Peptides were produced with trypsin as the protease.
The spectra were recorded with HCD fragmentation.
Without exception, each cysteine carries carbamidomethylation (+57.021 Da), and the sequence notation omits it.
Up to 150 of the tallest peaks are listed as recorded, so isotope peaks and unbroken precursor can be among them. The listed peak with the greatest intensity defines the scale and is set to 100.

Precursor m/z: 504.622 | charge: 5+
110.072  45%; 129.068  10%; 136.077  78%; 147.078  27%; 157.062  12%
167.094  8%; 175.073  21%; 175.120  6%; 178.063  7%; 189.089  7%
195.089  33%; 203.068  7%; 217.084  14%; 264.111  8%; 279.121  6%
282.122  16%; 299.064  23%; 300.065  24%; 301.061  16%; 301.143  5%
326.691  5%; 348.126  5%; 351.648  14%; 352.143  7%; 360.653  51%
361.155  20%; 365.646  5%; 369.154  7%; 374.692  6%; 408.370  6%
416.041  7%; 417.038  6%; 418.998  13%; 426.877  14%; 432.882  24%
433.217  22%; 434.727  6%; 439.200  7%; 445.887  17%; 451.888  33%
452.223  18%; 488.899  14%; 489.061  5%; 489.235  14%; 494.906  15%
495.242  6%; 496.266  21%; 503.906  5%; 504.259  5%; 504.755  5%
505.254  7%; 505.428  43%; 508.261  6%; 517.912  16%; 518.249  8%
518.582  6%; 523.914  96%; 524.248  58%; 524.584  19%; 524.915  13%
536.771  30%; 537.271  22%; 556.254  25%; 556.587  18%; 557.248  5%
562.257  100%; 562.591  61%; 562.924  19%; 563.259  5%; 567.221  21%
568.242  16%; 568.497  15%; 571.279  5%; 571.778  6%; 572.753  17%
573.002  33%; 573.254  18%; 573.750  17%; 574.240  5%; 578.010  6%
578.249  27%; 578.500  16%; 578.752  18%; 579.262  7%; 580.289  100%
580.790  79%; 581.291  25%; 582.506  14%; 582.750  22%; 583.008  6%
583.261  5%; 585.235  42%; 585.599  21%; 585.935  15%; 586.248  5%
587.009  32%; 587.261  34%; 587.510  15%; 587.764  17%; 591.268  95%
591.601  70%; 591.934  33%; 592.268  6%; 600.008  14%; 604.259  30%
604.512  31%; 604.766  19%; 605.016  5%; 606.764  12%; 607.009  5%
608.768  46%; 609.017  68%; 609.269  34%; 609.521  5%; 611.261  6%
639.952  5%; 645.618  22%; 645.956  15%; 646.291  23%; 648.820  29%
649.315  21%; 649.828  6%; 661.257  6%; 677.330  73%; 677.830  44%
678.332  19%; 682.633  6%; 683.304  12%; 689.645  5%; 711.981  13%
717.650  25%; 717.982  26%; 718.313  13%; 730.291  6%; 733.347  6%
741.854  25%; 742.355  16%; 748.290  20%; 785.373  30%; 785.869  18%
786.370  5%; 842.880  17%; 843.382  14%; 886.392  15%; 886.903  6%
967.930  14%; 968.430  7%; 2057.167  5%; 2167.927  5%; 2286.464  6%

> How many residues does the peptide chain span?
A total of 23 residues.

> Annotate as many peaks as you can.
ion	m/z
y1	175.120
y4	496.266
y5^2	326.691
y7^2	434.727
y8^2	508.261
y9^2	536.771
y10^2	580.289
y11^2	648.820
y11^3	432.882
y12^2	677.330
y12^3	451.888
y13^2	741.854
y13^3	494.906
y14^2	785.373
y14^3	523.914
y15^2	842.880
y15^3	562.257
y16^2	886.392
y16^3	591.268
y17^2	967.930
y17^3	645.618
y19^3	717.650
b2	175.073
b4	369.154
b6	585.235
b7	748.290
y10-H2O^2	571.279
y10-NH3^2	571.778
y13-NH3^2	733.347
b2-H2O	157.062
b6-H2O	567.221
b7-H2O	730.291
b7-H2O^2	365.646
a2	147.078
GH-CO internal	167.094
SE-CO internal	189.089
GH internal	195.089
SD internal	203.068
SE internal	217.084
SGH-H2O internal	264.111
SGH internal	282.122
H immonium	110.072
Y immonium	136.077
y11^3 isotope	433.217
y12^3 isotope	452.223
y13^3 isotope	495.242
y14^3 isotope	524.248
y14^3 2nd isotope	524.584
y14^3 3rd isotope	524.915
y9^2 isotope	537.271
y15^3 isotope	562.591
y15^3 2nd isotope	562.924
y15^3 3rd isotope	563.259
y10^2 isotope	580.790
y10^2 2nd isotope	581.291
y16^3 isotope	591.601
y16^3 2nd isotope	591.934
y16^3 3rd isotope	592.268
y17^3 isotope	645.956
y17^3 2nd isotope	646.291
y12^2 isotope	677.830
y12^2 2nd isotope	678.332
y19^3 isotope	717.982
y19^3 2nd isotope	718.313
y13^2 isotope	742.355
y14^2 isotope	785.869
y14^2 2nd isotope	786.370
y15^2 isotope	843.382
y17^2 isotope	968.430

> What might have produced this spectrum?
#1 SSGHSEYSDSEGHSGFSQ(+0.98)RPHSR (99%)

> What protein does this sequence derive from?
Filaggrin-2 (FLG2, Q5D862), residues 1800 to 1822.

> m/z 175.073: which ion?
The peak at m/z 175.073 is the ion b2, which here means the first 2 residues (SS), charge 1+.

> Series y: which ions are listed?
y1, y4, y5, y7, y8, y9, y10, y11, y12, y13, y14, y15, y16, y17 and y19.

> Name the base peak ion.
At m/z 580.289 the ion is y10^2, which denotes the last 10 residues (SGFSQRPHSR), charge 2+.